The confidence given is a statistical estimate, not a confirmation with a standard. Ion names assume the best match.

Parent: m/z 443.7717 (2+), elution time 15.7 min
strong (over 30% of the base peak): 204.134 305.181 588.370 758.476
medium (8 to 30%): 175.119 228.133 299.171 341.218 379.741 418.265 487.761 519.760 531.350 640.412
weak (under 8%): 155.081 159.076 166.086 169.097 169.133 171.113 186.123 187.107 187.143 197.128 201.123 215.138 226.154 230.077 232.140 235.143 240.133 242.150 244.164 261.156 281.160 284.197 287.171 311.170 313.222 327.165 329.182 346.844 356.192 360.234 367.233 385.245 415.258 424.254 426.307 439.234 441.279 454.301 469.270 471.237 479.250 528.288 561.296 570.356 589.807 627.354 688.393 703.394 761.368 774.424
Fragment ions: y3 +ASK at 305.181; y4 +L at 418.265; y7 +IVQ at 758.476; y7^2 at 379.741; b2 +QI at 242.150; b3 +V at 341.218; y3-H2O at 287.171; y4-NH3^2 at 201.123; a3 at 313.222; int IVQL at 454.301
Peptide: QIVQLASK (0.80)
Observed mass: 885.529 Da

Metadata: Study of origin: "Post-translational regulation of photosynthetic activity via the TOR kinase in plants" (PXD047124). Organism: Nicotiana benthamiana. The sample: material: leaf; treatment: vehicle (DMSO). Proteins were proteolysed with trypsin. Data were collected with HCD fragmentation on Q Exactive.